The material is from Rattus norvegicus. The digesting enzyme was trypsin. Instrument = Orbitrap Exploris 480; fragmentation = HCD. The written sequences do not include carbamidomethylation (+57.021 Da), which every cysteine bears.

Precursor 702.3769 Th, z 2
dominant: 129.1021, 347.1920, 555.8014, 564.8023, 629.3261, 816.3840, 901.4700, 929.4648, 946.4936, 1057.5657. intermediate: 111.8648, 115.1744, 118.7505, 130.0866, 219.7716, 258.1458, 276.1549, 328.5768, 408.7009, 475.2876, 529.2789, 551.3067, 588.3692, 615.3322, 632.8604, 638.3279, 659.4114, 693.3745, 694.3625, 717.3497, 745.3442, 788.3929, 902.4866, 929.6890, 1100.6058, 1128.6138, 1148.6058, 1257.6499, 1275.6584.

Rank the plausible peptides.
{"VRGESSEALKAEK": "98%"}

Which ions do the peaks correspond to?
y1-H2O at 129.1021 | y1-NH3 at 130.0866 | y2-H2O at 258.1458 | y2 at 276.1549 | y3 at 347.1920 | b8++ at 408.7009 | y4 at 475.2876 | b5 at 529.2789 | b11-H2O++ at 555.8014 | b11++ at 564.8023 | y5 at 588.3692 | b12++ at 629.3261 | y6 at 659.4114 | prec-H2O++ at 693.3745 | a7 at 717.3497 | b7 at 745.3442 | a8 at 788.3929 | b8 at 816.3840 | a9 at 901.4700 | b9 at 929.4648 | b10 at 1057.5657 | a11 at 1100.6058 | b11 at 1128.6138 | b12 at 1257.6499

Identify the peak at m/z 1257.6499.
The peak at m/z 1257.6499 is b12: the first 12 residues (VRGESSEALKAE), charge 1+.

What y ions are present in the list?
y2, y3, y4, y5 and y6.